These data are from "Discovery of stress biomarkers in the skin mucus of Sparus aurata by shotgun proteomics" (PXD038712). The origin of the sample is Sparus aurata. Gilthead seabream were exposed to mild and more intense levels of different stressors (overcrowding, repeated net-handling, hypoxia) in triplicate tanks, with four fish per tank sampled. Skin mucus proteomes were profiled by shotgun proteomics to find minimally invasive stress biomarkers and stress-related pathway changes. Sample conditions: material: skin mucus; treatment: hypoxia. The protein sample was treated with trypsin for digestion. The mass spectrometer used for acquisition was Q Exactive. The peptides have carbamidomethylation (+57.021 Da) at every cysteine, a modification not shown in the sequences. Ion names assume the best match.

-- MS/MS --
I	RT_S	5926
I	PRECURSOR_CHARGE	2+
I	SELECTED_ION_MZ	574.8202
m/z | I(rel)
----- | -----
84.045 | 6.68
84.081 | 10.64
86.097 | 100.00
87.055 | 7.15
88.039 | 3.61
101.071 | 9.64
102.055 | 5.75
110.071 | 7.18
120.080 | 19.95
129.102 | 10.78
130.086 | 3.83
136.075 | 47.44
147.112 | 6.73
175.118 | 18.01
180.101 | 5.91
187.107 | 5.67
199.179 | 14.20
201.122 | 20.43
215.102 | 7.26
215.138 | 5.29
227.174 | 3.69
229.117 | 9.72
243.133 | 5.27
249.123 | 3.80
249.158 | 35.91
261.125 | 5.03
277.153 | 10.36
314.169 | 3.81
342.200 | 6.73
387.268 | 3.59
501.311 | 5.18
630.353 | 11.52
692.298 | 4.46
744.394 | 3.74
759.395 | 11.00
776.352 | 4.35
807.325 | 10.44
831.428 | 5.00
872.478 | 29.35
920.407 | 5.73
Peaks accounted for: [(175.118, "y1"), (501.311, "y4"), (630.353, "y5"), (759.395, "y6"), (872.478, "y7"), (277.153, "b2"), (249.158, "a2"), (199.179, "int IL-CO"), (215.138, "int LE-CO"), (227.174, "int IL"), (243.133, "int LE"), (84.045, "imm(E-H2O)"), (86.097, "imm(L/I)"), (87.055, "imm(N)"), (102.055, "imm(E)"), (136.075, "imm(Y)")]
Top hit: YILEELNVR, 99%
Formula: C52H85N13O16 | Calculated monoisotopic mass: 1147.6237 Da | Error: +1.8 ppm | Intensity explained: 64% | Observed mass: 1147.626 Da | Order not fixed by the main ion series: Y1-I2, L6-V8